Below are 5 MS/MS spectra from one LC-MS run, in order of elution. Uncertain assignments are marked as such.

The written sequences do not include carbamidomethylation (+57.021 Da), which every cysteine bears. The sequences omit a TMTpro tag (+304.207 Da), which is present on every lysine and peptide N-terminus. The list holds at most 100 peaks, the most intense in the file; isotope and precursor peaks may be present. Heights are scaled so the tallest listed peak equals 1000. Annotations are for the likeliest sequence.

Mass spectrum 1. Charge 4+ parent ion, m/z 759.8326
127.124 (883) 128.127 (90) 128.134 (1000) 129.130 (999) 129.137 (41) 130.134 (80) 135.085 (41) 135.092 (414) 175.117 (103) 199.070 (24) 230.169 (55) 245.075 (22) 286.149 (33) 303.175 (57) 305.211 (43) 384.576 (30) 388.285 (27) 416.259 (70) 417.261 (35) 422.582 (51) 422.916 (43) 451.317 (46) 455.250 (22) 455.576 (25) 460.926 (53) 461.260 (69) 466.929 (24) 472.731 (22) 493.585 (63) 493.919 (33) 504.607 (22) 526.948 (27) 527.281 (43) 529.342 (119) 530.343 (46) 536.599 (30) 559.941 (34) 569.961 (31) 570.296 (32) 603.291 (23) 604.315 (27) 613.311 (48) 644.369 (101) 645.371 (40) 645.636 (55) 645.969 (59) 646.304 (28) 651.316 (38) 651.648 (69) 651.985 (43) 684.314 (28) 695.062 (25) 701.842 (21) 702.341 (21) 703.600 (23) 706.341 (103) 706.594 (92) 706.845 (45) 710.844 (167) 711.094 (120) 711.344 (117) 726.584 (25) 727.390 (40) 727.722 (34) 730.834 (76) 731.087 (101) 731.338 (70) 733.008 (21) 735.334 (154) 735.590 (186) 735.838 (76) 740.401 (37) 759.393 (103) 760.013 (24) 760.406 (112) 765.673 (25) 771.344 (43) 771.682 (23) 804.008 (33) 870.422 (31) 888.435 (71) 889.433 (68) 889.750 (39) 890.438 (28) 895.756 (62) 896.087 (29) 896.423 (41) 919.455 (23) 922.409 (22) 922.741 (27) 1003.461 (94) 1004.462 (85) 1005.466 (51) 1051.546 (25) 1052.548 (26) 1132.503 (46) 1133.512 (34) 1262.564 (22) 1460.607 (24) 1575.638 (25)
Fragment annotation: 175.117 [y1 +R], 303.175 [y2 +Q], 416.259 [y3 +L], 529.342 [y4 +L], 644.369 [y5 +D], 888.435 [y7 +ED], 1003.461 [y8 +D], 1132.503 [y9 +E], 493.585 [b7^3], 536.599 [b8^3 +E], 286.149 [y2-NH3], 870.422 [y7-H2O], 305.211 [whole tag], 127.124 [reporter ion], 128.127 [reporter ion], 128.134 [reporter ion], 129.130 [reporter ion], 129.137 [reporter ion], 130.134 [reporter ion], 417.261 [y3+i], 493.919 [b7^3+i], 530.343 [y4+i], 645.371 [y5+i], 889.433 [y7+i], 890.438 [y7+2i], 1004.462 [y8+i], 1005.466 [y8+2i], 1133.512 [y9+i]
Rank 1: RKTSS[+79.9663]DDES[+79.9663]EEDEDDLLQR picked at isotope +1 (45%) / RKTS[+79.9663]SDDES[+79.9663]EEDEDDLLQR picked at isotope +1 (40%) / RKT[+79.9663]SSDDES[+79.9663]EEDEDDLLQR picked at isotope +1 (10%)

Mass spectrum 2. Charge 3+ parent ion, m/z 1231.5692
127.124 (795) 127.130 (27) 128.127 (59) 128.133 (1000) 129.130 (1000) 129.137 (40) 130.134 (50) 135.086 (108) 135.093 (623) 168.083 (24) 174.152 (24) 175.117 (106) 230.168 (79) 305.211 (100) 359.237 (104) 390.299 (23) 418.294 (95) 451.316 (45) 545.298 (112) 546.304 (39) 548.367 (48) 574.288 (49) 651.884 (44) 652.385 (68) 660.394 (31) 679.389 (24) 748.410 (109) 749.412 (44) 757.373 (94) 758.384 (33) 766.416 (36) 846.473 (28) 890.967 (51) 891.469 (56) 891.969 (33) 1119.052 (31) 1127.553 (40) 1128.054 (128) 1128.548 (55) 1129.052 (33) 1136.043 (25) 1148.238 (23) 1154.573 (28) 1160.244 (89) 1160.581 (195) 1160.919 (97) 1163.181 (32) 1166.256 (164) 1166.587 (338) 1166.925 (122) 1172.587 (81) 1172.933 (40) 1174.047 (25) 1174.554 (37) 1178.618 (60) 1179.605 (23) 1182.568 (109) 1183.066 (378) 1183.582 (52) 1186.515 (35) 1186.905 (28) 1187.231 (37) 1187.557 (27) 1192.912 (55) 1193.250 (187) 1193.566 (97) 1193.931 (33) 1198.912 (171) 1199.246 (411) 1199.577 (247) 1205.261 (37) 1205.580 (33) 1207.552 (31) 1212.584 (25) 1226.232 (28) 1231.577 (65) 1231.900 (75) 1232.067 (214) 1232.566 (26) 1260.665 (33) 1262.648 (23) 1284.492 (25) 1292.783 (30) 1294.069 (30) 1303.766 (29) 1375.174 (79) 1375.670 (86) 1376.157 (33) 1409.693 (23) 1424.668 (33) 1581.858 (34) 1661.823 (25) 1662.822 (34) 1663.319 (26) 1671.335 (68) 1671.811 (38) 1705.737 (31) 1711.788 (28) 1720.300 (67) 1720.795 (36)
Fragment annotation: 175.117 [y1 +R], 359.237 [y3 +LA], 545.298 [y5 +AD], 757.373 [y7 +PD], 651.884 [y9^2 +KL], 890.967 [y13^2], 1127.553 [y18^2], 418.294 [b1 +L], 679.389 [b4 +SSS], 748.410 [b5-H3PO4], 390.299 [a1], 305.211 [whole tag], 127.124 [reporter ion], 127.130 [reporter ion], 128.127 [reporter ion], 128.133 [reporter ion], 129.130 [reporter ion], 129.137 [reporter ion], 130.134 [reporter ion], 546.304 [y5+i], 652.385 [y9^2+i], 749.412 [b5-H3PO4+i], 891.469 [y13^2+i], 891.969 [y13^2+2i], 1128.054 [y18^2+i], 1128.548 [y18^2+2i], 1129.052 [y18^2+3i]
Rank 1: LSSSS[+79.9663]PGATVS[+79.9663]PSSSDAEYDKLPDADLAR picked at isotope +1 (35%) / LSSSS[+79.9663]PGAT[+79.9663]VSPSSSDAEYDKLPDADLAR picked at isotope +1 (10%) / LSSSSPGAT[+79.9663]VS[+79.9663]PSSSDAEYDKLPDADLAR picked at isotope +1 (10%) / LSSSS[+79.9663]PGATVSPS[+79.9663]SSDAEYDKLPDADLAR picked at isotope +1 (5%)

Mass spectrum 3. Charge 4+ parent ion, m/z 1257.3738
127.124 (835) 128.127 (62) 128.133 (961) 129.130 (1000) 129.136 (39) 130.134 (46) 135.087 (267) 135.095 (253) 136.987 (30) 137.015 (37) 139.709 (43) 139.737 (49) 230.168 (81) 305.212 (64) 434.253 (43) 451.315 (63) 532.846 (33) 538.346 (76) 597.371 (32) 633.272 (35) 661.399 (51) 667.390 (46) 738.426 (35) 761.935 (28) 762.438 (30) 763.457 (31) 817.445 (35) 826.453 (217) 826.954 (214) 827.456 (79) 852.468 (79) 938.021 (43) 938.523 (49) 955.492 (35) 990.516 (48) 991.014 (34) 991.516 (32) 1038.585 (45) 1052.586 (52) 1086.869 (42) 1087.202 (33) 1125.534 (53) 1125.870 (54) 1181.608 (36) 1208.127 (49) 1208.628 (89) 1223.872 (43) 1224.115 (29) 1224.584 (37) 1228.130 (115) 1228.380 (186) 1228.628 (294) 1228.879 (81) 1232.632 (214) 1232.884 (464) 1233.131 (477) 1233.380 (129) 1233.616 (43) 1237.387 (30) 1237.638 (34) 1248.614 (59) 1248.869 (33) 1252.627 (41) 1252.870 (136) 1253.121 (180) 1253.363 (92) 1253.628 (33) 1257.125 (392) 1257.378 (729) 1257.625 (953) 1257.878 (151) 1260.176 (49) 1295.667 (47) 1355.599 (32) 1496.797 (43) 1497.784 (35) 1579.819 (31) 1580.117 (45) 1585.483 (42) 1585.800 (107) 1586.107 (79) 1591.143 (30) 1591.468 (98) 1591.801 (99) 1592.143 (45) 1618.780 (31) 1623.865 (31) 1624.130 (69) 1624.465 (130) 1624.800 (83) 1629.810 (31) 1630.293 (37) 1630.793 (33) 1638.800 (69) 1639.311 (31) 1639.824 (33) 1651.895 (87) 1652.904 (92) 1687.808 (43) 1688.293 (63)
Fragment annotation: 451.315 [y1 +K], 538.346 [y2 +S], 667.390 [y3 +E], 738.426 [y4 +A], 852.468 [y5 +N], 1052.586 [y7 +SL], 1181.608 [y8 +E], 1295.667 [y9 +N], 938.021 [y11^2 +FK], 434.253 [b1 +E], 532.846 [b4^2 +VKV], 597.371 [b5^2 +E], 661.399 [b6^2 +Q], 761.935 [b8^2 +NS], 1651.895 [b9 +E], 826.453 [b9^2], 990.516 [b12^2 +PCA], 817.445 [b9-H2O^2], 1248.614 [b18-H3PO4^2], 1252.627 [precursor-NH3^4], 305.212 [whole tag], 127.124 [reporter ion], 128.127 [reporter ion], 128.133 [reporter ion], 129.130 [reporter ion], 129.136 [reporter ion], 130.134 [reporter ion], 762.438 [b8^2+i], 826.954 [b9^2+i], 827.456 [b9^2+2i], 938.523 [y11^2+i], 991.014 [b12^2+i], 991.516 [b12^2+2i], 1252.870 [precursor-NH3^4+i], 1253.121 [precursor-NH3^4+2i], 1253.363 [precursor-NH3^4+3i], 1652.904 [b9+i]
Rank 1: EVKVEQNSEPCAGSSSES[+79.9663]DLQTVFKNESLNAESK picked at isotope +2 (40%) / EVKVEQNSEPCAGSSS[+79.9663]ESDLQTVFKNESLNAESK picked at isotope +2 (30%) / EVKVEQNSEPCAGSSS[+79.9663]ESDLQ[+0.9840]TVFKNESLNAESK picked at isotope +1 (15%) / EVKVEQNSEPCAGSS[+79.9663]SESDLQTVFKNESLNAESK picked at isotope +2 (10%)

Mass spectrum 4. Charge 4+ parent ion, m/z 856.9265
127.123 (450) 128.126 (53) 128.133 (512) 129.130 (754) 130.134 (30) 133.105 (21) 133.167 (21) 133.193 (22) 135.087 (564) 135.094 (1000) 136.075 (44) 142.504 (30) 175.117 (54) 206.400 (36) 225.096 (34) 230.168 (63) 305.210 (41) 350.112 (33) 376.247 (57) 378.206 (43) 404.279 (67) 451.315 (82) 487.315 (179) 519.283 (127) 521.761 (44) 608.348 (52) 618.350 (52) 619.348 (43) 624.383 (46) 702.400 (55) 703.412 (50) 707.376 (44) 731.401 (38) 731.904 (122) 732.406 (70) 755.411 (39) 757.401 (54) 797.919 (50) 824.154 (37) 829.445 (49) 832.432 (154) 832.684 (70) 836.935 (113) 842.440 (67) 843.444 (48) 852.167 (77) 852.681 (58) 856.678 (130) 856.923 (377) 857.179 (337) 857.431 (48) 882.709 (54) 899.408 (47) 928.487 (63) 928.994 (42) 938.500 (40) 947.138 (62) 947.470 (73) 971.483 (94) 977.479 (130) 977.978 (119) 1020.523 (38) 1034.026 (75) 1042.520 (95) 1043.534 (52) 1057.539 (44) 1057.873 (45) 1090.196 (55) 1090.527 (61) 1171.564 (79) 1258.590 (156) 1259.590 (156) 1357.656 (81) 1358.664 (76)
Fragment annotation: 175.117 [y1 +R], 519.283 [y5], 618.350 [y6 +V], 755.411 [y7 +H], 378.206 [y7^2], 842.440 [y8 +S], 971.483 [y9 +E], 1042.520 [y10 +A], 521.761 [y10^2], 1171.564 [y11 +E], 1258.590 [y12 +S], 1357.656 [y13 +V], 947.138 [y23^3], 404.279 [b1 +V], 608.348 [b5^2], 797.919 [b8^2 +ESY], 977.479 [b11^2 +TEE], 1034.026 [b12^2 +I], 487.315 [b2-H3PO4], 707.376 [b7-H2O^2], 928.487 [b11-H3PO4^2], 852.167 [precursor-H2O^4], 856.678 [precursor^4], 225.096 [internal SH], 136.075 [immonium Y], 305.210 [whole tag], 127.123 [reporter ion], 128.126 [reporter ion], 128.133 [reporter ion], 129.130 [reporter ion], 130.134 [reporter ion], 619.348 [y6+i], 843.444 [y8+i], 856.923 [precursor^4+i], 857.179 [precursor^4+2i], 857.431 [precursor^4+3i], 928.994 [b11-H3PO4^2+i], 947.470 [y23^3+i], 977.978 [b11^2+i], 1259.590 [y12+i], 1358.664 [y13+i]
Rank 1: VT[+79.9663]PTKESYTEEIVSEAESHVSGISR picked at isotope +1 (95%)

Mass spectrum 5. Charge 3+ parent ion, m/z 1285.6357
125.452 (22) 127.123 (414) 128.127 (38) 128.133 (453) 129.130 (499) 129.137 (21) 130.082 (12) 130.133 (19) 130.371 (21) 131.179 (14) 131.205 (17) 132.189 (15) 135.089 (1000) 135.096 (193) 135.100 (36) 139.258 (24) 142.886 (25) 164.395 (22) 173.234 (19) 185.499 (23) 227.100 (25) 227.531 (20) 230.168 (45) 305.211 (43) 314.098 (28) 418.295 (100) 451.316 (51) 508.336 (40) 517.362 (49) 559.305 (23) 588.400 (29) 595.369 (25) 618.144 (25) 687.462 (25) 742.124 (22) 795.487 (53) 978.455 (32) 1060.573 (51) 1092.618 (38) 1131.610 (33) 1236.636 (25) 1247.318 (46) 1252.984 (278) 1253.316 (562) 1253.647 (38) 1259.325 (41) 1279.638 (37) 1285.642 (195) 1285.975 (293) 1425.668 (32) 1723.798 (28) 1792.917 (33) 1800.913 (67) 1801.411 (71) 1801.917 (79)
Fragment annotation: 451.316 [y1 +K], 508.336 [y2 +G], 595.369 [y3 +S], 795.487 [y5 +SI], 1092.618 [y14^2], 418.295 [b1 +L], 517.362 [b2 +V], 588.400 [b3 +A], 687.462 [b4 +V], 1060.573 [b7 +EED], 1131.610 [b8 +A], 1252.984 [precursor-H3PO4^3], 1279.638 [precursor-H2O^3], 1285.642 [precursor^3], 305.211 [whole tag], 127.123 [reporter ion], 128.127 [reporter ion], 128.133 [reporter ion], 129.130 [reporter ion], 129.137 [reporter ion], 130.133 [reporter ion], 1253.316 [precursor-H3PO4^3+i], 1253.647 [precursor-H3PO4^3+2i], 1285.975 [precursor^3+i]
Rank 1: LVAVEEDAES[+79.9663]EDEEEEDVKLLSISGK (90%)

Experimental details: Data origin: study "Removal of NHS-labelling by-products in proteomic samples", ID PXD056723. Species listed for the study: Homo sapiens and Bos taurus. Sample conditions: strain: Expi293; material: cell line tryptic peptides; treatment: pooled quench conditions; extract: phosphopeptide enriched (Zr IMAC); pooled channels: Tris, hydroxylamine, methylamine quench. Proteins were cut into peptides with trypsin. Fragment spectra were generated by HCD and measured on Orbitrap Ascend.